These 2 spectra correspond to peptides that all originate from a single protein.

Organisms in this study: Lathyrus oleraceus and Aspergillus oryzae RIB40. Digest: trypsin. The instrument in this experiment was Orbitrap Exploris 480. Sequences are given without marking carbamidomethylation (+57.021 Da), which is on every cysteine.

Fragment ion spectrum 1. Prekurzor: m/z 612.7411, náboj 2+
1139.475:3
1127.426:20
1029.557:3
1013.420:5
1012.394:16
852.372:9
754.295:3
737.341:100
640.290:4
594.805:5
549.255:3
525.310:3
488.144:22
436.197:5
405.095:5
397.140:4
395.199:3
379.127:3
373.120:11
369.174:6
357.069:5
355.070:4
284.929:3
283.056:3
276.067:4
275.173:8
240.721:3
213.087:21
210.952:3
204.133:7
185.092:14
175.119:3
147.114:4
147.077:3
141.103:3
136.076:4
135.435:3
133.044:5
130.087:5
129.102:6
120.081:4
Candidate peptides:
* PDCDPGFTCR - confident, 99%
Explained peaks:
ion	m/z
imm. F	120.08
imm. C(cam)	133.04
y1	175.12
a2	185.09
b2	213.09
int DC	276.07
y6^2+	369.17
b3	373.12
y3	436.20
b4	488.14
y5	640.29
y6	737.34
y7	852.37
y8	1012.39
y9	1127.43

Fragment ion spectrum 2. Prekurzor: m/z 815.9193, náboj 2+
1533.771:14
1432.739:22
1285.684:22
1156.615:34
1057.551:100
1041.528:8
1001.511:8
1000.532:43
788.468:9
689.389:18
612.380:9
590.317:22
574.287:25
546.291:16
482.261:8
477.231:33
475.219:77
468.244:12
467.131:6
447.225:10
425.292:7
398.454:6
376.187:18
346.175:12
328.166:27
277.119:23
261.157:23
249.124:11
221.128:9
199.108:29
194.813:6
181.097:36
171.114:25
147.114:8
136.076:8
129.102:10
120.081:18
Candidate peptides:
* PTFEVGPDVVITDNK - confident, 99%
Explained peaks:
ion	m/z
imm. F	120.08
y1-18	129.10
y1	147.11
a2	171.11
b2-18	181.10
b2	199.11
int TF-28	221.13
int TF	249.12
y2	261.16
int FE	277.12
b3-18	328.17
b3	346.18
y3	376.19
a4	447.23
b4	475.22
y4	477.23
a5	546.29
b5	574.29
y5	590.32
y6	689.39
y9	1000.53
b10	1041.53
y10	1057.55
y11	1156.62
y12	1285.68
y13	1432.74
y14	1533.77

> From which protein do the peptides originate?
DNA, SC003 (AO090003000833, Q2UKF1, Aspergillus oryzae).

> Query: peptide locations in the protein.
PTFEVGPDVVITDNK (28-42), PDCDPGFTCR (48-57).

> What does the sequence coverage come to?
Out of 338 residues, 25; that is 7%.